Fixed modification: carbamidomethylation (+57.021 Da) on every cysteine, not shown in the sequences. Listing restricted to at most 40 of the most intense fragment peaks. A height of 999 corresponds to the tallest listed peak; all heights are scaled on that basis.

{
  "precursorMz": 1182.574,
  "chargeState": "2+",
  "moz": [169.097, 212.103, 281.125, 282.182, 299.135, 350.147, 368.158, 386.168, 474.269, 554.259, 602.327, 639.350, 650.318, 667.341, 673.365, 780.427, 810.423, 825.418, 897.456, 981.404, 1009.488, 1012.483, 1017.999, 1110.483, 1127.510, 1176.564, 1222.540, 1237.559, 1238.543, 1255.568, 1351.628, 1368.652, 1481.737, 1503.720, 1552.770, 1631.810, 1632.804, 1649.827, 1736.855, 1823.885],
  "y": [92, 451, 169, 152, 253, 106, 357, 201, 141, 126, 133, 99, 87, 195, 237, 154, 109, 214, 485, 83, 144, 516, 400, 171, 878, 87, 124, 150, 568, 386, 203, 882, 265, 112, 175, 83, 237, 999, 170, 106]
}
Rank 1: ESLPNSSPAIIQN[Deamidated]DSHAQNNVK (confident, 99%)
Molecular formula: C98H158N30O38
Calculated monoisotopic mass: 2363.1353 Da
Explained intensity: 87%
Bonds covered: 15 of 21
Neutral mass: 2363.133 Da
Residues the ladder does not order: E1-L3, P4-N5, N19-K22
What each peak is: 169.097 (int(PA)), 212.103 (int(PN)), 281.125 (int(PNS-H2O)), 282.182 (int(PAI)), 299.135 (int(PNS)), 386.168 (int(PNSS)), 474.269 (y4), 554.259 (int(PNSSPA)), 602.327 (y5), 673.365 (y6), 810.423 (y7), 825.418 (y15²⁺), 897.456 (y8), 1009.488 (y19-NH3²⁺), 1012.483 (y9), 1017.999 (y19²⁺), 1110.483 (y10-NH3), 1127.510 (y10), 1237.559 (y11-H2O), 1238.543 (y11-NH3), 1255.568 (y11), 1351.628 (y12-NH3), 1368.652 (y12), 1481.737 (y13), 1552.770 (y14), 1631.810 (y15-H2O), 1632.804 (y15-NH3), 1649.827 (y15), 1736.855 (y16), 1823.885 (y17)

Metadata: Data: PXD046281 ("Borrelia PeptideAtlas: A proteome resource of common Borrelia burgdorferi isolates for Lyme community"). Sample origin: Borreliella burgdorferi. Proteome resource for common Borrelia burgdorferi isolates, built from total proteome, secretome and membrane proteome datasets of laboratory and infective isolates grown under different conditions. These runs cover B31 in stationary phase, surface-biotinylated membrane proteome of B31-5A4, and a high pH fractionated total proteome of B31-5A4.